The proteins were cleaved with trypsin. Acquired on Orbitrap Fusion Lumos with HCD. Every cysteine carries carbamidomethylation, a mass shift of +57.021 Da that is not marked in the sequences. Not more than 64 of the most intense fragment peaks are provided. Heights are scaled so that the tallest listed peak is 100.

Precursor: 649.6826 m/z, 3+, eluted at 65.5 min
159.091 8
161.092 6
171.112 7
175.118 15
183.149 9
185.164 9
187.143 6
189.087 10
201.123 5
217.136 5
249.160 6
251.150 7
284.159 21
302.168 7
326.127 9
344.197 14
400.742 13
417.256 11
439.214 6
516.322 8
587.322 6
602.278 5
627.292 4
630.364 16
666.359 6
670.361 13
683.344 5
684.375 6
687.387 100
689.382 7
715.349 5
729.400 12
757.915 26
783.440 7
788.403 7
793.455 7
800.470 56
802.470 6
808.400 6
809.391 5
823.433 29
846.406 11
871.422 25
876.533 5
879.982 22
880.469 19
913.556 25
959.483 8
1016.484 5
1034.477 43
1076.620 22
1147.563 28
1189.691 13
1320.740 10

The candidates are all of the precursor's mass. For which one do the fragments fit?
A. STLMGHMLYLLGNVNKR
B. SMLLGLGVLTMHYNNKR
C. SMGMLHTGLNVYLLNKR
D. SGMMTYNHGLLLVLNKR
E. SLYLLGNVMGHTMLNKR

The answer is A.

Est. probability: 0.99
Annotated peaks:
ion	m/z
y6	687.387
y7	800.470
b9	1034.477
y14^2+	823.433
b10	1147.563
y13^2+	757.915
y8	913.556
b8	871.422
y15^2+	879.982
y9	1076.620
b3-H2O	284.159
y5	630.364
y1	175.118
y6^2+	344.197
y7^2+	400.742
y6-NH3	670.361
y10	1189.691
y12^2+	729.400
y3	417.256
b2	189.087
y11	1320.740
int MGH	326.127
y4	516.322
y7-NH3	783.440
int LG	171.112
b3	302.168
a2	161.092
int LMGH	439.214
b6	627.292